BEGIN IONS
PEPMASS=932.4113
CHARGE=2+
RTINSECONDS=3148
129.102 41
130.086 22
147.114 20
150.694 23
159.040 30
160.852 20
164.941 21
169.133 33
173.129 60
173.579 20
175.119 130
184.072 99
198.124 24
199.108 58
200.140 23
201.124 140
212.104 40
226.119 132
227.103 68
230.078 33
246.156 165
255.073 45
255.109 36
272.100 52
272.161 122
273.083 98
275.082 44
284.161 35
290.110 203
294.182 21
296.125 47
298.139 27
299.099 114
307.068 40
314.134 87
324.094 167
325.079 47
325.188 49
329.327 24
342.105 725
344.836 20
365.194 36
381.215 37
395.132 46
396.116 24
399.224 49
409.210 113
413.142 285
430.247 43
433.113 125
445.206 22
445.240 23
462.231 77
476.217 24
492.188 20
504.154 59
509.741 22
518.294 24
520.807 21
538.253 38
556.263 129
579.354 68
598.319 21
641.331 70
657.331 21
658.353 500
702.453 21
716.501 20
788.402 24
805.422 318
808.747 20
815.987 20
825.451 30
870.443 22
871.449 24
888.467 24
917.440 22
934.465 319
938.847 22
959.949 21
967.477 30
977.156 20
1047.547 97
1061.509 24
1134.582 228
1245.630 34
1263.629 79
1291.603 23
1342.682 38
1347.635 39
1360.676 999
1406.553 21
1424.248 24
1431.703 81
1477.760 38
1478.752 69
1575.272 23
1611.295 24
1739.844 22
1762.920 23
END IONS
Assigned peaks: 175.12: y1 +R, 246.16: y2 +A, 462.23: y4 +SE, 658.35: y6 +PV, 805.42: y7 +F, 934.47: y8 +E, 1047.55: y9 +I, 1134.58: y10 +S, 1263.63: y11 +E, 1360.68: y12 +P, 1431.70: y13 +A, 159.04: b1 +[Carbamyl]-D, 273.08: b2 +N, 433.11: b3 +C[Carbamidomethyl], 504.15: b4 +A, 445.21: y4-NH3, 641.33: y6-NH3, 788.40: y7-NH3, 917.44: y8-NH3, 255.07: b2-H2O, 173.13: internal SI-CO, 199.11: internal PE-CO, 201.12: internal SI, 227.10: internal PE, 275.08: internal NC[Carbamidomethyl], 284.16: internal PVS, 296.13: internal PES-H2O, 298.14: internal APE, 314.13: internal PES, 556.26: internal PESIE
Best match: [Carbamyl]-DNC[Carbamidomethyl]APESIEFPVSEAR
Confidence: firm, 99%
Modifications: carbamylation on the N-terminus and carbamidomethylation on C3 | Formula: C77H118N22O30S | Error: -1.3 ppm | Backbone bonds with an ion: 13 of 15 | Organism: Homo sapiens | Measured neutral mass: 1862.808 Da | Order not shown by the fragments: P11-V12, S13-E14

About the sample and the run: The sample comes from Homo sapiens. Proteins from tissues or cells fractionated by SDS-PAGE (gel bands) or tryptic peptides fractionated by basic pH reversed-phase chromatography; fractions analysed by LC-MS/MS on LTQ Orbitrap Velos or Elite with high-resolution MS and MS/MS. Sample details: clinical group: histologically normal; time: adult; material: monocytes; extract: basic reversed-phase peptide fractionation; method: basic reversed-phase fractionation, LTQ Orbitrap Elite; fraction: 24. Peptides were produced with trypsin as the protease. Note that fragmentation was by HCD.